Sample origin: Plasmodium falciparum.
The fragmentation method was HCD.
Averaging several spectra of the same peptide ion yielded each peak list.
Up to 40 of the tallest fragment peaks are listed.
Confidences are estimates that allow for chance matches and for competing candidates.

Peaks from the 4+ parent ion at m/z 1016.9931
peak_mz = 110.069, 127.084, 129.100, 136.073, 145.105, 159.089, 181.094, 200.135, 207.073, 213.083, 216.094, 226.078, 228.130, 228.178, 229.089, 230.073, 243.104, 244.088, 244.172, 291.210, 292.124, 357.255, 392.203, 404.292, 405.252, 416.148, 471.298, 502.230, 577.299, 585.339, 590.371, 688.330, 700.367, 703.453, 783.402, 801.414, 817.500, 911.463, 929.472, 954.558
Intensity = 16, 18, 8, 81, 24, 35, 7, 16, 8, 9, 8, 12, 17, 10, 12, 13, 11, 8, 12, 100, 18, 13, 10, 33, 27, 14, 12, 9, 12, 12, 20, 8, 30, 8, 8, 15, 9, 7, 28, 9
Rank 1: (itraq4)-VINNDTQYQNIFTDDTNNSYYNSLEHNLWIK(itraq4) - high
Modifications: an iTRAQ 4-plex tag on the N-terminus and an iTRAQ 4-plex tag on K31
Elemental formula: C175[13C]6H266N46[15N]2O59
Calculated monoisotopic mass: 4063.9432 Da
Bonds covered: 13 of 30
Organism: Plasmodium falciparum
Peak labels:
imm H: 110.069
imm Y: 136.073
cleaved tag: 145.105
imm W: 159.089
IN-CO internal: 200.135
TN internal: 216.094
IN internal: 228.130
NN internal: 229.089
ND internal: 230.073
QN internal: 243.104
b1: 244.172
y1: 291.210
QY internal: 292.124
b2: 357.255
y2: 404.292
b3: 471.298
b4: 585.339
y3: 590.371
b5: 700.367
y4: 703.453
b6-H2O: 783.402
b6: 801.414
y5: 817.500
b7-H2O: 911.463
b7: 929.472
y6: 954.558